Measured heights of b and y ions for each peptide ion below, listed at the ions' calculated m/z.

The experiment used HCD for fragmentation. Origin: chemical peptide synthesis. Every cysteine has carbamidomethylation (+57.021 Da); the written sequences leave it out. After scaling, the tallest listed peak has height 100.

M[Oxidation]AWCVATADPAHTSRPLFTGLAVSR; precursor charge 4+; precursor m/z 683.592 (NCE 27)
175.1190	20 "y1",
219.0798	80 "b2",
405.1591	100 "b3",
570.6530	80 "y16+++",
666.3569	40 "y19+++",
690.0360	80 "y20+++",
702.9016	40 "y13++",
703.4097	40 "y7",
723.0588	40 "y21+++",
771.4310	20 "y14++",
776.4023	60 "y22+++",
838.4288	40 "y23+++",
855.4759	60 "y16++",
912.9894	20 "y17++",
999.0318	40 "y19++",
1034.5503	40 "y20++",
1084.0846	20 "y21++"

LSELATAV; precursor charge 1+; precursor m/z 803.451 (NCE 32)
189.1234	11 "y2",
201.1234	31 "b2",
290.1711	8 "y3",
330.1660	100 "b3",
443.2500	24 "b4",
514.2871	15 "b5",
615.3348	9 "b6",
686.3719	11 "b7"

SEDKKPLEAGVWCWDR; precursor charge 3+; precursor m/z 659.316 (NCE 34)
175.1190	43 "y1",
217.0819	25 "b2",
290.1459	7 "y2",
318.6316	3 "y4++",
332.1089	9 "b3",
411.6712	8 "y5++",
460.2038	3 "b4",
461.2054	2 "y6++",
476.2252	26 "y3",
528.2720	6 "b10++",
588.2988	6 "b5",
636.2559	62 "y4",
694.8244	3 "y11++",
758.8719	3 "y12++",
798.4356	3 "b7",
822.3351	100 "y5",
880.4329	6 "y14++",
921.4036	11 "y6",
927.4782	5 "b8",
978.4250	32 "y7",
998.5153	2 "b9",
1049.4622	18 "y8",
1055.5367	6 "b10",
1154.6052	6 "b11",
1178.5048	11 "y9",
1388.6416	8 "y11"

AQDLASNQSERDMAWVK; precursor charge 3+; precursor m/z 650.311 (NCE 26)
147.1128	5 "y1",
200.1030	22 "b2",
246.1812	2 "y2",
315.1299	15 "b3",
428.2140	3 "b4",
634.3381	2 "y5",
682.3248	4 "y11++",
725.8408	25 "y12++",
761.3594	41 "y13++",
817.9014	22 "y14++",
875.4149	100 "y15++"

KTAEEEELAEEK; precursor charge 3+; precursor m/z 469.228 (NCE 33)
147.1128	20 "y1",
230.1499	6 "b2",
238.6212	4 "y4++",
276.1554	46 "y2",
295.1632	7 "y5++",
301.1870	8 "b3",
405.1980	22 "y3",
430.2296	18 "b4",
476.2351	100 "y4",
559.2722	28 "b5",
589.3192	47 "y5",
688.3148	24 "b6",
718.3618	18 "y6",
817.3574	24 "b7",
847.4044	3 "y7",
930.4415	3 "b8"

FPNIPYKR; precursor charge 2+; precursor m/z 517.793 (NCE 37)
175.1190	20 "y1",
245.1284	11 "b2",
282.1686	3 "y4++",
303.2139	2 "y2",
359.1714	12 "b3",
395.7321	1 "y6++",
444.2585	29 "y7++",
466.2773	3 "y3",
472.2554	2 "b4",
563.3300	100 "y4",
676.4141	18 "y5",
790.4570	39 "y6",
887.5098	11 "y7"

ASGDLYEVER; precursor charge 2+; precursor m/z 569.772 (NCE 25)
159.0764	30 "b2",
175.1190	6 "y1",
216.0979	2 "b3",
304.1616	10 "y2",
331.1248	24 "b4",
403.2299	16 "y3",
404.7136	3 "y6++",
444.2089	15 "b5",
490.7378	3 "y8++",
532.2725	47 "y4",
534.2538	11 "y9++",
607.2722	6 "b6",
695.3359	100 "y5",
736.3148	2 "b7",
808.4199	34 "y6",
835.3832	1 "b8",
923.4469	14 "y7",
980.4683	59 "y8",
1067.5004	9 "y9"

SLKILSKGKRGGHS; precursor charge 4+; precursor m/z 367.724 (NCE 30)
106.0499	25 "y1",
201.1234	21 "b2",
243.1088	6 "y2",
276.1596	7 "y8+++",
305.1703	8 "y9+++",
329.2183	16 "b3",
342.8650	7 "y10+++",
349.6883	47 "y7++",
357.1517	5 "y4",
380.5596	8 "y11+++",
413.7357	59 "y8++",
423.2580	72 "y12+++",
442.3024	51 "b4",
454.9491	13 "b13+++",
457.2518	100 "y9++",
460.9526	16 "y13+++",
513.2528	7 "y5",
513.7938	93 "y10++",
555.3865	4 "b5",
570.3358	75 "y11++",
634.3833	7 "y12++",
698.3693	38 "y7",
826.4642	10 "y8",
913.4962	14 "y9"

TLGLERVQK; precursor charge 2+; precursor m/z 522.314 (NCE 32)
147.1128	20 "y1",
215.1390	25 "b2",
272.1605	9 "b3",
385.2445	2 "b4",
415.2481	19 "y7++",
471.7902	15 "y8++",
530.3409	5 "y4",
659.3835	15 "y5",
670.3882	3 "b6",
769.4567	4 "b7",
772.4676	7 "y6",
829.4890	100 "y7",
897.5153	8 "b8",
942.5731	2 "y8"

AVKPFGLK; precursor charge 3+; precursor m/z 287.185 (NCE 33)
147.1128	76 "y1",
171.1128	9 "b2",
260.1969	20 "y2",
281.1734	10 "y5++",
299.2078	5 "b3",
317.2183	77 "y3",
464.2867	59 "y4",
543.3289	11 "b5",
561.3395	100 "y5",
689.4344	4 "y6"

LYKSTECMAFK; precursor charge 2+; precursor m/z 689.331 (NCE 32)
147.1128	24 "y1",
277.1547	10 "b2",
294.1812	22 "y2",
365.2183	11 "y3",
492.2816	6 "b4",
496.2588	8 "y4",
542.7437	10 "b9++",
551.2570	60 "y9++",
632.7887	20 "y10++",
656.2895	12 "y5",
785.3320	9 "y6",
886.3798	23 "y7",
973.4117	100 "y8",
1084.4802	6 "b9",
1101.5067	41 "y9",
1264.5701	5 "y10"

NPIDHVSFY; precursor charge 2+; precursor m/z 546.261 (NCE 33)
182.0812	100 "y1",
212.1030	6 "b2",
329.1496	41 "y2",
338.6743	3 "b6++",
382.1903	6 "b7++",
416.1816	4 "y3",
440.2140	4 "b4",
455.7245	1 "b8++",
489.2400	14 "y8++",
515.2500	2 "y4",
577.2729	21 "b5",
652.3090	3 "y5",
676.3413	14 "b6",
763.3734	21 "b7",
767.3359	8 "y6",
880.4199	7 "y7",
910.4418	5 "b8",
977.4727	3 "y8"

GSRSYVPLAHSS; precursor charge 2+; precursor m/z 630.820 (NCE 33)
193.0819	3 "y2",
301.1619	3 "b3",
325.6665	2 "b6++",
330.1408	34 "y3",
374.1928	19 "b7++",
401.1779	10 "y4",
430.7349	7 "b8++",
466.2534	8 "b9++",
514.2620	2 "y5",
534.7829	29 "b10++",
551.2573	5 "b5",
578.2989	28 "b11++",
611.3148	15 "y6",
650.3256	37 "b6",
747.3784	2 "b7",
860.4625	23 "b8",
931.4996	100 "b9",
1068.5585	2 "b10"

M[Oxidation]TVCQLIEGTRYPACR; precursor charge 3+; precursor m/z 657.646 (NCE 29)
175.1190	5 "y1",
249.0903	19 "b2",
348.1588	11 "b3",
490.7402	14 "y8++",
503.2395	3 "y4",
555.2615	13 "y9++",
611.8035	21 "y10++",
653.3181	2 "b11++",
666.3028	2 "y5",
668.3455	25 "y11++",
732.3748	32 "y12++",
749.3320	1 "b6",
783.3762	2 "b13++",
812.3901	100 "y13++",
861.9244	58 "y14++",
862.4161	50 "b7",
912.4482	16 "y15++"